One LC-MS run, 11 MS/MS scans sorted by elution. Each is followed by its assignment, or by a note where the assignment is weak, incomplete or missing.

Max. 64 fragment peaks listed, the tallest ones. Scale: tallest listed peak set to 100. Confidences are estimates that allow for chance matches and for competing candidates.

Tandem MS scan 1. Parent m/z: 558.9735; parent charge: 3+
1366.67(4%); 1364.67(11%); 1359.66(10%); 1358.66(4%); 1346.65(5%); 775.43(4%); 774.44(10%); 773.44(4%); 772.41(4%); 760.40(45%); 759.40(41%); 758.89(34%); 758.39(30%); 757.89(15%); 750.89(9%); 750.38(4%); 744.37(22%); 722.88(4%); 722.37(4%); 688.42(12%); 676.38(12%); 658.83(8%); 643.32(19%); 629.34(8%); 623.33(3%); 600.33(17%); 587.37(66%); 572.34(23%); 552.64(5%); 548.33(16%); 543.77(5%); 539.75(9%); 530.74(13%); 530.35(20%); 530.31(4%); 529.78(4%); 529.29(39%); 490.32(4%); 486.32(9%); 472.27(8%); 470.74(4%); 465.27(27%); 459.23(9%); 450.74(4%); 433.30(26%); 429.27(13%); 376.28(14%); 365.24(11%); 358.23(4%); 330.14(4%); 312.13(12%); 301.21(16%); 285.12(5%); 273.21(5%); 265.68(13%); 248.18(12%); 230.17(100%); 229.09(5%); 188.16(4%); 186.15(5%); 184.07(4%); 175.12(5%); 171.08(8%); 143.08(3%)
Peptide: [+229.1629]-AQEADRGEGPGK[+229.1629] as its M+2 isotope
Assignment confidence: almost certain, 99%
Next best: none close
Chemical formula: C64[13C]8H119N19[15N]2O24 | Monoisotopic mass: 1671.8946 Da | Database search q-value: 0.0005 | Precursor neutral mass: 1673.899 Da (M+2 peak)
Explained peaks:
m/z 230.17: tag ion
m/z 265.68: y3^2
m/z 273.21: a1
m/z 301.21: b1
m/z 376.28: y1
m/z 429.27: b2
m/z 433.30: y2
m/z 450.74: b6^2
m/z 465.27: y7^2
m/z 470.74: b7-NH3^2
m/z 530.31: a3
m/z 530.35: y3
m/z 543.77: b8^2
m/z 552.64: precursor-NH3^3
m/z 587.37: y4
m/z 629.34: b4
m/z 744.37: b5
m/z 773.44: y6
m/z 774.44: y6 isotope

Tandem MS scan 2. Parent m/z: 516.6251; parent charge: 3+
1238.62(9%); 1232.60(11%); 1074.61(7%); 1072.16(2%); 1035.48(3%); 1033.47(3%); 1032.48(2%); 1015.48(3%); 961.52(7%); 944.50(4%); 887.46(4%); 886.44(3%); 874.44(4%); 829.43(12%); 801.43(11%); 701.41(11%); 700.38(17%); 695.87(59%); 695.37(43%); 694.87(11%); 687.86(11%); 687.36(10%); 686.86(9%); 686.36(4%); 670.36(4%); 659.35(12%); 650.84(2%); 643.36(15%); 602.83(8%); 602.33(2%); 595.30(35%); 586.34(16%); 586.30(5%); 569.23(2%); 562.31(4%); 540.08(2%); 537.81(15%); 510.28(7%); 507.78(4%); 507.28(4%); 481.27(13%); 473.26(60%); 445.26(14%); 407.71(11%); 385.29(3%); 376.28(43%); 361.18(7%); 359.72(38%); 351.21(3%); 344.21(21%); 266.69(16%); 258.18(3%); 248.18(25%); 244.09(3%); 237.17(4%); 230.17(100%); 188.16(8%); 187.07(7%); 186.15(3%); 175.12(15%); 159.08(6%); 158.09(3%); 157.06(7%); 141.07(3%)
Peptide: [+229.1629]-NEIGGEGERK[+229.1629] as its M+1 isotope
Assignment confidence: almost certain, 99%
Next best: none close
Chemical formula: C59[13C]8H113N17[15N]2O22 | Monoisotopic mass: 1545.8517 Da | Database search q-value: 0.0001 | Precursor neutral mass: 1546.853 Da (M+1 peak)
Explained peaks:
m/z 159.08: GE-CO internal
m/z 187.07: GE internal
m/z 230.17: tag ion
m/z 244.09: GGE internal
m/z 258.18: y2-NH3^2
m/z 266.69: y2^2
m/z 344.21: b1
m/z 351.21: y4-NH3^2
m/z 359.72: y4^2
m/z 376.28: y1
m/z 445.26: a2
m/z 473.26: b2
m/z 481.27: y7^2
m/z 510.28: precursor-H2O^3
m/z 537.81: y8^2
m/z 586.30: b9^2
m/z 586.34: b3
m/z 602.33: y9^2
m/z 602.83: y9^2 isotope
m/z 643.36: b4
m/z 700.38: b5
m/z 701.41: y4-NH3
m/z 801.43: a6
m/z 829.43: b6
m/z 886.44: b7
m/z 944.50: y7-NH3
m/z 961.52: y7
m/z 1015.48: b8
m/z 1074.61: y8

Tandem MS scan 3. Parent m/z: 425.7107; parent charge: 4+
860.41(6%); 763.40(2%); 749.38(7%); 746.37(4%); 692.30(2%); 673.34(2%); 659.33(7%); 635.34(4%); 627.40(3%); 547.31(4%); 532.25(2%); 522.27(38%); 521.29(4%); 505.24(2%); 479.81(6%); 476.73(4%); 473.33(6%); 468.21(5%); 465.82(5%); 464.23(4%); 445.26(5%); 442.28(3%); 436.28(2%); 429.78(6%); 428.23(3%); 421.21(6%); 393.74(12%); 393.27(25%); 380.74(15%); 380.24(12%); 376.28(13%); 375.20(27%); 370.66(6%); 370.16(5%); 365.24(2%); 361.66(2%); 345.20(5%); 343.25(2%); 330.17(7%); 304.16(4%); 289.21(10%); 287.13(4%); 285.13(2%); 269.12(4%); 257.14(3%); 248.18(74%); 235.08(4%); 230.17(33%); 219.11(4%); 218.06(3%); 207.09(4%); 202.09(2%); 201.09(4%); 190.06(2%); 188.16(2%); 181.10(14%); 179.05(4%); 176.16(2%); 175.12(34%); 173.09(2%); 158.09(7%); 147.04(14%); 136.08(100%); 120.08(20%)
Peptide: [+229.1629]-YQSFGNNHFAER as its M+1 isotope
Assignment confidence: almost certain, 98%
Next best: none close
Chemical formula: C73[13C]4H108N21[15N]O22 | Monoisotopic mass: 1697.8113 Da | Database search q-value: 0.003 | Precursor neutral mass: 1698.814 Da (M+1 peak)
Explained peaks:
m/z 120.08: F immonium
m/z 136.08: Y immonium
m/z 158.09: y1-NH3
m/z 173.09: AE-CO internal
m/z 175.12: y1
m/z 201.09: AE internal
m/z 219.11: FA internal
m/z 230.17: tag ion
m/z 257.14: HF-CO internal
m/z 285.13: HF internal
m/z 287.13: y2-NH3
m/z 304.16: y2
m/z 330.17: y5^2
m/z 365.24: a1
m/z 375.20: y3
m/z 505.24: y4-NH3
m/z 521.29: b2
m/z 522.27: y4
m/z 659.33: y5

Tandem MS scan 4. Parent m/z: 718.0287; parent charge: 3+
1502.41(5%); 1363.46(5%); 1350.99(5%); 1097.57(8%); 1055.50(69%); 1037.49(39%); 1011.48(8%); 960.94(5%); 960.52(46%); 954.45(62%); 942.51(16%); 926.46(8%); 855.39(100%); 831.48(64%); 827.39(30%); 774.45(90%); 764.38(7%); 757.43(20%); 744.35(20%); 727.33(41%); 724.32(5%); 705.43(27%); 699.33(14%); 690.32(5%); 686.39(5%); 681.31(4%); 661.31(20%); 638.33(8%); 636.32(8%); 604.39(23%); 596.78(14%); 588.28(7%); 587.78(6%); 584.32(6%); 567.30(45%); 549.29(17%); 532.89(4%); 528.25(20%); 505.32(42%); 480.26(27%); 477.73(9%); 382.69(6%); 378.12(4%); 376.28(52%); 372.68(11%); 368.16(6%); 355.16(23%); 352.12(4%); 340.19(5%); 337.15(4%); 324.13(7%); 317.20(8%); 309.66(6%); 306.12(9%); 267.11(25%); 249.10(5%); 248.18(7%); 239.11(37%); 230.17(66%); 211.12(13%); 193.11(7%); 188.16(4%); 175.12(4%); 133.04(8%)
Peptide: [+229.1629]-SYSC[+57.0215]QVTHEGS[-18.0106]TVEK[+229.1629]
Assignment confidence: highly likely, 90%
Next best: none close
Chemical formula: C86[13C]8H148N22[15N]2O31S | Monoisotopic mass: 2151.0672 Da | Mass error: -1.4 ppm | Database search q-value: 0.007 | Precursor neutral mass: 2151.064 Da
Explained peaks:
m/z 133.04: C(cam) immonium
m/z 211.12: TH-CO internal
m/z 230.17: tag ion
m/z 239.11: TH internal
m/z 249.10: HE-H2O internal
m/z 267.11: HE internal
m/z 306.12: HEG-H2O internal
m/z 317.20: b1
m/z 324.13: HEG internal
m/z 368.16: THE internal
m/z 376.28: y1
m/z 480.26: b2
m/z 505.32: y2
m/z 549.29: y8^2
m/z 567.30: b3
m/z 587.78: b8-H2O^2
m/z 588.28: b8-H2O^2 isotope
m/z 596.78: b8^2
m/z 604.39: y3
m/z 661.31: b9^2
m/z 699.33: a4
m/z 705.43: y4
m/z 724.32: b11^2
m/z 727.33: b4
m/z 757.43: y5-NH3
m/z 774.45: y5
m/z 827.39: a5
m/z 831.48: y6
m/z 855.39: b5
m/z 926.46: a6
m/z 942.51: y7-H2O
m/z 954.45: b6
m/z 960.52: y7
m/z 1037.49: b7-H2O
m/z 1055.50: b7
m/z 1097.57: y8

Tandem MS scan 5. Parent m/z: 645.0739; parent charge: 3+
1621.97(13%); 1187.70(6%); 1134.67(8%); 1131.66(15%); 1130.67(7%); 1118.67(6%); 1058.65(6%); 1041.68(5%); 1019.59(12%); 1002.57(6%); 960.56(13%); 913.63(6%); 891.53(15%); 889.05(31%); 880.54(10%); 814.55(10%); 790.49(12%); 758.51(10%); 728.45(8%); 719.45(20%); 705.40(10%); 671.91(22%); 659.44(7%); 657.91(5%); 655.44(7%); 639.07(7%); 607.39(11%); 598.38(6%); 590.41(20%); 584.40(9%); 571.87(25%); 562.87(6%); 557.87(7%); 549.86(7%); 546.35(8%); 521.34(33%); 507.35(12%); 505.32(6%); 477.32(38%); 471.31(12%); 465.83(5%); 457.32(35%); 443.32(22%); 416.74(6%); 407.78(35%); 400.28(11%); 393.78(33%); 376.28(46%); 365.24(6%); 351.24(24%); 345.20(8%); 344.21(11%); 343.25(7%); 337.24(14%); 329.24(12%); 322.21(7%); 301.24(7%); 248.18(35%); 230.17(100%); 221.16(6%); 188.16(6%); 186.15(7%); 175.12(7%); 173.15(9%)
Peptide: [+229.1629]-NK[+229.1629]LVQTAELTK[+229.1629] as its M+1 isotope
Assignment confidence: almost certain, 99%
Next best: none close
Chemical formula: C78[13C]12H157N18[15N]3O24 | Monoisotopic mass: 1931.2024 Da | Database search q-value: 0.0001 | Precursor neutral mass: 1932.200 Da (M+1 peak)
Explained peaks:
m/z 230.17: tag ion
m/z 344.21: b1
m/z 351.24: b2^2
m/z 376.28: y1
m/z 407.78: b3^2
m/z 457.32: b4^2
m/z 477.32: y2
m/z 521.34: b5^2
m/z 562.87: b6-H2O^2
m/z 571.87: b6^2
m/z 590.41: y3
m/z 598.38: b7-H2O^2
m/z 607.39: b7^2
m/z 639.07: precursor-NH3^3
m/z 671.91: b8^2
m/z 719.45: y4
m/z 728.45: b9^2
m/z 790.49: y5
m/z 814.55: b3
m/z 891.53: y6
m/z 913.63: b4
m/z 1002.57: y7-NH3
m/z 1019.59: y7
m/z 1041.68: b5
m/z 1118.67: y8

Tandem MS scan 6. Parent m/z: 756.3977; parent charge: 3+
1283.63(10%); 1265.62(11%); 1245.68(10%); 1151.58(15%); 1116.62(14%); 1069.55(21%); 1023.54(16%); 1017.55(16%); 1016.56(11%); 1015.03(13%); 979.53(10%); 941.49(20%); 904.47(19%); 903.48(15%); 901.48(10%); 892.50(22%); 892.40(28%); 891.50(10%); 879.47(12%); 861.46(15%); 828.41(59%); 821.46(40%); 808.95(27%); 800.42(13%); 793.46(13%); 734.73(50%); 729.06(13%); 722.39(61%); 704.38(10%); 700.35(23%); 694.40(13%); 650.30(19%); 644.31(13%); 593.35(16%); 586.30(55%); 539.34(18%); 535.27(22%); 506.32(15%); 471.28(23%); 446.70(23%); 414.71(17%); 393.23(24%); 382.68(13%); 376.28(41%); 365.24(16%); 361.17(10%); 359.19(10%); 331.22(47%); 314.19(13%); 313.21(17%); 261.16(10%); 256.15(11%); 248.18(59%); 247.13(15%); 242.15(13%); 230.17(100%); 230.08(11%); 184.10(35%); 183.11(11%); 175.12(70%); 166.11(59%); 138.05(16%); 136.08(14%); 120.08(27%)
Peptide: [+229.1629]-M[+15.9949]SADNQLQVIFITNDRR as its M+1 isotope
Assignment confidence: highly likely, 85%
Next best: none close
Chemical formula: C93[13C]4H161N28[15N]O31S | Monoisotopic mass: 2265.1739 Da | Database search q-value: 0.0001 | Precursor neutral mass: 2266.171 Da (M+1 peak)
Explained peaks:
m/z 120.08: F immonium
m/z 166.11: y2^2
m/z 175.12: y1
m/z 230.17: tag ion
m/z 313.21: y2-H2O
m/z 314.19: y2-NH3
m/z 331.22: y2
m/z 471.28: b3-CH4SO
m/z 535.27: b3
m/z 586.30: b4-CH4SO
m/z 644.31: y5-NH3
m/z 650.30: b4
m/z 700.35: b5-CH4SO
m/z 734.73: precursor-CH4SO^3
m/z 808.95: y13^2
m/z 828.41: b6-CH4SO
m/z 892.40: b6
m/z 903.48: y7-H2O
m/z 904.47: y7-NH3
m/z 941.49: b7-CH4SO
m/z 1016.56: y8-H2O
m/z 1017.55: y8-NH3
m/z 1069.55: b8-CH4SO
m/z 1116.62: y9-NH3

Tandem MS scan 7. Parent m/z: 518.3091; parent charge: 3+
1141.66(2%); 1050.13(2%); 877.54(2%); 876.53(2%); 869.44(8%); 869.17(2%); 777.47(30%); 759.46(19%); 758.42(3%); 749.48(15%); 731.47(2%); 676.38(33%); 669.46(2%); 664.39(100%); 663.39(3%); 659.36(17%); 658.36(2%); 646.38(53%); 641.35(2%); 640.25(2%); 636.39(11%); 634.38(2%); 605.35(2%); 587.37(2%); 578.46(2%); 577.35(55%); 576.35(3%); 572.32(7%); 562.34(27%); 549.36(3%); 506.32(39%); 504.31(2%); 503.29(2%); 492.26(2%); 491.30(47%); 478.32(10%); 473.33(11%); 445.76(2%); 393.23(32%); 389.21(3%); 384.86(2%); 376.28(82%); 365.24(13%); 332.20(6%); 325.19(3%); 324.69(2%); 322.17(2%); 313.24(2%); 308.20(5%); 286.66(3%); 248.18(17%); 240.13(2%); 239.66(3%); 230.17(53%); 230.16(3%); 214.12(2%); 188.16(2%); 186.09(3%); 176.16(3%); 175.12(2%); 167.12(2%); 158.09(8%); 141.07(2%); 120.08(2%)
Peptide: [+229.1629]-YIASLVNADK[+229.1629] as its M+1 isotope
Assignment confidence: almost certain, 99%
Next best: none close
Chemical formula: C65[13C]8H120N14[15N]2O20 | Monoisotopic mass: 1550.9074 Da | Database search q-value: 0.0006 | Precursor neutral mass: 1551.905 Da (M+1 peak)
Explained peaks:
m/z 158.09: NA-CO internal
m/z 186.09: NA internal
m/z 214.12: VN internal
m/z 230.17: tag ion
m/z 365.24: a1
m/z 376.28: y1
m/z 393.23: b1
m/z 478.32: a2
m/z 491.30: y2
m/z 506.32: b2
m/z 549.36: a3
m/z 562.34: y3
m/z 577.35: b3
m/z 636.39: a4
m/z 646.38: b4-H2O
m/z 659.36: y4-NH3
m/z 664.39: b4
m/z 676.38: y4
m/z 749.48: a5
m/z 758.42: y5-NH3
m/z 759.46: b5-H2O
m/z 777.47: b5

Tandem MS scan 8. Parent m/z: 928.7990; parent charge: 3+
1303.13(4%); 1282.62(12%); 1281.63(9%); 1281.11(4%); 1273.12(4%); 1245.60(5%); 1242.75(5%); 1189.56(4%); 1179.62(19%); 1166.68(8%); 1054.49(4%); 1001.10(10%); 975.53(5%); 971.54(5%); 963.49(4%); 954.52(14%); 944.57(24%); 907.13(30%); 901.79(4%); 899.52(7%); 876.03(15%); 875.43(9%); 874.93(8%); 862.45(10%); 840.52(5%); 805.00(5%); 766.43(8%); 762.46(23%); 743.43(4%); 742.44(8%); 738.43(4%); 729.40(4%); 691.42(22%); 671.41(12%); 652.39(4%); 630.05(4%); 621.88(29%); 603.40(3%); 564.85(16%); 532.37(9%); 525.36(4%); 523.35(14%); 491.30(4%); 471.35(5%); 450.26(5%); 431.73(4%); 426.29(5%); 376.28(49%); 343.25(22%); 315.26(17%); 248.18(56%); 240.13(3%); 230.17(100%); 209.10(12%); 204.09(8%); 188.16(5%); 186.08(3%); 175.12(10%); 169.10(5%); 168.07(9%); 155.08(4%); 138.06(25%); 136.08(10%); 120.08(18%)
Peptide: [+229.1629]-LM[+15.9949]VSMLDRDMSGTMGFNEFK[+229.1629] as its M+1 isotope
Assignment confidence: about even, 45%
Next best: [+229.1629]-LMVSM[+15.9949]LDRDMSGTMGFNEFK[+229.1629] as its M+1 isotope (less likely, 20%); [+229.1629]-LMVSMLDRDMSGTM[+15.9949]GFNEFK[+229.1629] as its M+1 isotope (less likely, 10%); [+229.1629]-LMVSMLDRDM[+15.9949]SGTMGFNEFK[+229.1629] as its M+1 isotope (less likely, 5%)
Precursor neutral mass: 2783.375 Da (M+1 peak)
Explained peaks, assuming the first:
m/z 120.08: F immonium
m/z 230.17: tag ion
m/z 315.26: a1
m/z 343.25: b1
m/z 376.28: y1
m/z 426.29: b2-CH4SO
m/z 523.35: y2
m/z 525.36: b3-CH4SO
m/z 652.39: y3
m/z 743.43: b5-CH4SO
m/z 766.43: y4
m/z 907.13: precursor-CH4SO^3
m/z 1054.49: y16^2

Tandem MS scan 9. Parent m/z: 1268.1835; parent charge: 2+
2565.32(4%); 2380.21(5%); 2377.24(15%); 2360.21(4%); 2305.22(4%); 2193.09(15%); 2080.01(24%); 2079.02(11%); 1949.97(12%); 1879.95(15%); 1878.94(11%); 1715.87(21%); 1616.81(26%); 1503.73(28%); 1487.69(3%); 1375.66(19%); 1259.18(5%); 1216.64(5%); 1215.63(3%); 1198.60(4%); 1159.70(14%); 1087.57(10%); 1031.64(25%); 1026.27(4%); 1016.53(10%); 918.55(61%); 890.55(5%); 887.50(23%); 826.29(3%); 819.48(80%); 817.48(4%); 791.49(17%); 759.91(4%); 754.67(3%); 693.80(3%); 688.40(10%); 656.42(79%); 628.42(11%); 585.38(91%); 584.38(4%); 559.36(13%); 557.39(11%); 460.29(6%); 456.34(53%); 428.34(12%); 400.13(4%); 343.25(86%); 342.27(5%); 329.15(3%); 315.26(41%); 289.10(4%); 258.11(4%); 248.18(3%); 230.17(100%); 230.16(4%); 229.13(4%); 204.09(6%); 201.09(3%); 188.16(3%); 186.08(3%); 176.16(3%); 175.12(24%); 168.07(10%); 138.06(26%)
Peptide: [+229.1629]-LIEAYVIQC[+57.0215]QAEAQEVTIAR as its M+1 isotope
Assignment confidence: almost certain, 99%
Next best: none close
Chemical formula: C108[13C]4H185N28[15N]O35S | Monoisotopic mass: 2533.3413 Da | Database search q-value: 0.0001 | Precursor neutral mass: 2534.352 Da (M+1 peak)
Explained peaks:
m/z 175.12: y1
m/z 201.09: EA internal
m/z 229.13: y2-NH3
m/z 230.17: tag ion
m/z 258.11: QE internal
m/z 289.10: QC[+57.0215] internal
m/z 315.26: a1
m/z 329.15: QAE internal
m/z 343.25: b1
m/z 428.34: a2
m/z 456.34: b2
m/z 460.29: y4
m/z 557.39: a3
m/z 559.36: y5
m/z 585.38: b3
m/z 628.42: a4
m/z 656.42: b4
m/z 688.40: y6
m/z 791.49: a5
m/z 819.48: b5
m/z 887.50: y8
m/z 890.55: a6
m/z 918.55: b6
m/z 1016.53: y9
m/z 1031.64: b7
m/z 1087.57: y10
m/z 1159.70: b8
m/z 1198.60: y11-NH3
m/z 1215.63: y11
m/z 1216.64: y11 isotope
m/z 1259.18: precursor-NH3^2
m/z 1375.66: y12
m/z 1503.73: y13
m/z 1616.81: y14
m/z 1715.87: y15
m/z 1878.94: y16
m/z 1879.95: y16 isotope
m/z 1949.97: y17
m/z 2079.02: y18
m/z 2080.01: y18 isotope

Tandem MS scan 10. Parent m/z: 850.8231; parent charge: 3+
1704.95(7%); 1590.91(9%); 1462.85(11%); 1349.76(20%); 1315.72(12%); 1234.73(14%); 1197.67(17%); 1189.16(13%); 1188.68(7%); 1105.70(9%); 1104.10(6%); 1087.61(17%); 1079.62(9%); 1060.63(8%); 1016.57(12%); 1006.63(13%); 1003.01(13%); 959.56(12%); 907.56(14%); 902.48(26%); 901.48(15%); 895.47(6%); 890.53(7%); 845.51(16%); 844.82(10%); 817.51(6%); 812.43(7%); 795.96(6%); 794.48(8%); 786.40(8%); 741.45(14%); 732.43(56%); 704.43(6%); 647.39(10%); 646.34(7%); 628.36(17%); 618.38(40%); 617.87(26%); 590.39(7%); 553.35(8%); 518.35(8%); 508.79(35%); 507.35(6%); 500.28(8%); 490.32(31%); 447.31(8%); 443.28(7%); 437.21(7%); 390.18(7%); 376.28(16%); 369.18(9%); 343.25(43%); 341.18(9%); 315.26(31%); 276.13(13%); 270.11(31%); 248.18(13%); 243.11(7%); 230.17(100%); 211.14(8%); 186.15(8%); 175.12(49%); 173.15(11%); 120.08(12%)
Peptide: [+229.1629]-IFQNLNGALDEVVLK[+229.1629]FDR as its M+1 isotope
Assignment confidence: almost certain, 99%
Next best: none close
Chemical formula: C111[13C]8H191N27[15N]2O32 | Monoisotopic mass: 2548.4419 Da | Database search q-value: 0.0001 | Precursor neutral mass: 2549.447 Da (M+1 peak)
Explained peaks:
m/z 120.08: F immonium
m/z 175.12: y1
m/z 230.17: tag ion
m/z 243.11: QN internal
m/z 276.13: FQ internal
m/z 315.26: a1
m/z 343.25: b1
m/z 390.18: FQN internal
m/z 437.21: y3
m/z 490.32: b2
m/z 553.35: y7^2
m/z 590.39: a3
m/z 617.87: y8^2
m/z 618.38: b3
m/z 704.43: a4
m/z 732.43: b4
m/z 794.48: y4
m/z 795.96: y12^2
m/z 817.51: a5
m/z 844.82: precursor-NH3^3
m/z 845.51: b5
m/z 890.53: y5-NH3
m/z 907.56: y5
m/z 959.56: b6
m/z 1006.63: y6
m/z 1016.57: b7
m/z 1087.61: b8
m/z 1104.10: y17^2
m/z 1105.70: y7
m/z 1234.73: y8
m/z 1315.72: b10
m/z 1349.76: y9
m/z 1462.85: y10
m/z 1590.91: y12
m/z 1704.95: y13

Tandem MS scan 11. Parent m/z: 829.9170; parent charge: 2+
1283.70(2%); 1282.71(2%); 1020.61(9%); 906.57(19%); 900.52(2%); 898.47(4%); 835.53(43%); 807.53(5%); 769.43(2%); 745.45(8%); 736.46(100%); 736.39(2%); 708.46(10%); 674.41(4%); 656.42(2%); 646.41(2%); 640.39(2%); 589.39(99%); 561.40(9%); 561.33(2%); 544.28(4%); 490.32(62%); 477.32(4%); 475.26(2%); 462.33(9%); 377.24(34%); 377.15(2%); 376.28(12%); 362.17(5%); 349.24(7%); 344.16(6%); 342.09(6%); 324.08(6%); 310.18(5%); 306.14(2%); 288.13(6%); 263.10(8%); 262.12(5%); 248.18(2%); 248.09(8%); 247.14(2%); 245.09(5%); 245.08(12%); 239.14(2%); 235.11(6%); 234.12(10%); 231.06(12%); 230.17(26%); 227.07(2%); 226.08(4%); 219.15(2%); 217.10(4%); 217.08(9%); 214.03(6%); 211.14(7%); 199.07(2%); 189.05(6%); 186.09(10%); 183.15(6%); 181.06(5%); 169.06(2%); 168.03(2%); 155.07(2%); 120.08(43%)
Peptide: [+229.1629]-FLVFVANFDEND
Assignment confidence: almost certain, 99%
Next best: none close
Chemical formula: C75[13C]4H112N15[15N]O23 | Monoisotopic mass: 1657.8191 Da | Mass error: +0.2 ppm | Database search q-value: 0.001 | Precursor neutral mass: 1657.819 Da
Explained peaks:
m/z 120.08: F immonium
m/z 186.09: AN internal
m/z 217.08: DE-CO internal
m/z 219.15: VF-CO internal
m/z 227.07: DE-H2O internal
m/z 230.17: tag ion
m/z 231.06: y2-NH3
m/z 234.12: NF-CO internal
m/z 235.11: FD-CO internal
m/z 245.08: DE internal
m/z 247.14: VF internal
m/z 248.09: y2
m/z 262.12: NF internal
m/z 263.10: FD internal
m/z 349.24: a1
m/z 377.15: NFD internal
m/z 377.24: b1
m/z 462.33: a2
m/z 490.32: b2
m/z 561.40: a3
m/z 589.39: b3
m/z 708.46: a4
m/z 736.46: b4
m/z 807.53: a5
m/z 835.53: b5
m/z 906.57: b6
m/z 1020.61: b7
m/z 1282.71: b9
m/z 1283.70: b9 isotope

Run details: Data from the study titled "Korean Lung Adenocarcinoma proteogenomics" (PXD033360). The sample derives from Homo sapiens. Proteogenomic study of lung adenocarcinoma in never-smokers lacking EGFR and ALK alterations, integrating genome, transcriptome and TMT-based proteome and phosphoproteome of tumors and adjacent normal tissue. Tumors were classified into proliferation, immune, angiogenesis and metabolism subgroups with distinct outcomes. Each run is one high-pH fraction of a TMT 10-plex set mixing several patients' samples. The proteins had been digested by trypsin. Acquisition details: instrument Q Exactive, fragmentation HCD.